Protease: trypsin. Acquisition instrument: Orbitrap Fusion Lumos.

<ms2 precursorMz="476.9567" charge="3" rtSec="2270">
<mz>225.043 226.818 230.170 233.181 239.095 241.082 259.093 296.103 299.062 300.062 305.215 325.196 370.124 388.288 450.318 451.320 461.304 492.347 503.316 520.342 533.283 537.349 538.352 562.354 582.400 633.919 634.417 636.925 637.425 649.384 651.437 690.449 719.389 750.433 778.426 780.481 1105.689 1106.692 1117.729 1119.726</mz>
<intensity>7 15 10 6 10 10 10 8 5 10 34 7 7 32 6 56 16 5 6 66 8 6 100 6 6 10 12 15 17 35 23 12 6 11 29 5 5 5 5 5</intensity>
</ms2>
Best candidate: SK(tmtpro)EELSK(tmtpro)
ID confidence: probable
Alternative assignments: none in contention
Modifications: a TMTpro tag on K2 and a TMTpro tag on K7; Molecular formula: C50[13C]14H111N11[15N]4O20; Calculated monoisotopic mass: 1427.8481 Da; Precursor mass error: +0.1 ppm; Intensity explained: 62%; Precursor neutral mass: 1427.848 Da
Annotation:
- y1, 451.320
- y2, 538.352
- y3, 651.437
- y4, 780.481
- b2, 520.342
- b3, 649.384
- b3++, 325.196
- b4, 778.426
- b2-NH3, 503.316
- a2, 492.347
- a4, 750.433
- int(EE-H2O), 241.082
- int(EE), 259.093
- int(K(tmtpro)E), 562.354
- whole tag, 305.215